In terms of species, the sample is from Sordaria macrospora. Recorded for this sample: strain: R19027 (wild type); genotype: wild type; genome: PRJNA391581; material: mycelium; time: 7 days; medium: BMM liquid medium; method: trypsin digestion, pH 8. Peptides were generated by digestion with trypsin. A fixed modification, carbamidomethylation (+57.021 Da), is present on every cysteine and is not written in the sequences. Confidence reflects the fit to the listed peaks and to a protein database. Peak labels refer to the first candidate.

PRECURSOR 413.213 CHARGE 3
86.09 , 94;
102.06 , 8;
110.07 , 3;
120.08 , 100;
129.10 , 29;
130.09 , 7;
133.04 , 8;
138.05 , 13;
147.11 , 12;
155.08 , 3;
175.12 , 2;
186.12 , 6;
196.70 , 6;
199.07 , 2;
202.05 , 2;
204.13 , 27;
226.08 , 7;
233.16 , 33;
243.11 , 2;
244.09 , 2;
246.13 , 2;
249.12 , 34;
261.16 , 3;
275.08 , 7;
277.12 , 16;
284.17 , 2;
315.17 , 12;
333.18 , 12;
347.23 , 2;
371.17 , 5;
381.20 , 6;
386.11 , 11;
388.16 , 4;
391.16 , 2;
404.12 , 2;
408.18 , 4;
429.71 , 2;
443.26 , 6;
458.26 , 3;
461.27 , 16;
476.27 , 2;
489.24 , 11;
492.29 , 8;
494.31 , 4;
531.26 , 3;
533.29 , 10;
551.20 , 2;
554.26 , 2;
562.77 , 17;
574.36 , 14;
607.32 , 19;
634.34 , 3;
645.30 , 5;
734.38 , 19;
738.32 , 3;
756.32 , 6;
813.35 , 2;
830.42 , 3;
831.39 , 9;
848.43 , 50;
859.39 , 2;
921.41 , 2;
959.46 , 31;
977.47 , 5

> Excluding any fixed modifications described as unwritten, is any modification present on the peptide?
No.

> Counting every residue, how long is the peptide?
10 residues in total.

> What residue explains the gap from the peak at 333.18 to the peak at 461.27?
gap=128.09; residue=lysine (K); residue mass=128.09

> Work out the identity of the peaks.
120.08: immonium F
86.09: immonium L/I
848.43: y7
249.12: internal FE-CO
233.16: a2
959.46: y8-H2O
129.10: y1-H2O
204.13: y2
734.38: y6
562.77: y9 2+
277.12: internal FE
461.27: y4
574.36: y5
147.11: y1
333.18: y3
315.17: y3-H2O
386.11: internal ENC-H2O
489.24: y8 2+
102.06: immonium E
133.04: immonium C(cam)
275.08: internal NC
130.09: y1-NH3
226.08: internal EN-H2O
443.26: y4-H2O
186.12: y2-H2O
977.47: y8
388.16: internal NCL
830.42: y7-H2O
261.16: b2
531.26: internal CLKE
554.26: y9-NH3 2+
244.09: internal EN
404.12: internal ENC

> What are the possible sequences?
{"LFENCLKEGK": "99%"}
Probable co-eluting peptide: TKVEFTGESLK, 3+, precursor 413.56. Ions: y3 347.23, b4 458.26, y4 476.27, y5 533.29, y6 634.34